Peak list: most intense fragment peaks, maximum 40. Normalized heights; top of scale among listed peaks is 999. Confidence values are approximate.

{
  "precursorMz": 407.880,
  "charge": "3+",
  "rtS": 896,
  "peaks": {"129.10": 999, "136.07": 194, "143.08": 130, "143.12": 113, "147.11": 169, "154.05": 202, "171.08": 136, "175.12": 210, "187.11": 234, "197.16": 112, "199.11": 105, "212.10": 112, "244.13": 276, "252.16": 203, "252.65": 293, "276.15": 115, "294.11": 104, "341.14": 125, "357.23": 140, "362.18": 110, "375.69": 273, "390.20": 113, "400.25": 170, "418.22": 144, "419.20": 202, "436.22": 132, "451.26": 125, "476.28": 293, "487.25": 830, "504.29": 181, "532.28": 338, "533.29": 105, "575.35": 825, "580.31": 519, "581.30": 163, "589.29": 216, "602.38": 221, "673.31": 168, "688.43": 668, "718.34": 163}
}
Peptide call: QLHGIADPNEK, probability 99%
Formula: C52H84N16O18
Calculated monoisotopic mass: 1220.6149 Da
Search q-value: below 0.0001
Species: Caenorhabditis elegans
Measured neutral mass: 1220.618 Da
Order not shown by the fragments: Q1-G4, A6-D7
Fragment assignments: 129.10 (y1-H2O); 147.11 (y1); 244.13 (y4++); 276.15 (y2); 341.14 (internal PNE); 362.18 (b3-NH3); 390.20 (y3); 418.22 (b4-H2O); 419.20 (b4-NH3); 436.22 (b4); 487.25 (y4); 532.28 (b5-NH3); 673.31 (y6); 718.34 (b7-NH3)

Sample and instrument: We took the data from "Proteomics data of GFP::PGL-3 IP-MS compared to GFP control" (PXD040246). The material is from Caenorhabditis elegans. Conditions of this sample: material: embryos; treatment: heat stress (26 °C); extract: GFP-Trap immunoprecipitation. Digestion enzyme: trypsin. Instrument: Orbitrap Exploris 480 (fragmentation by HCD).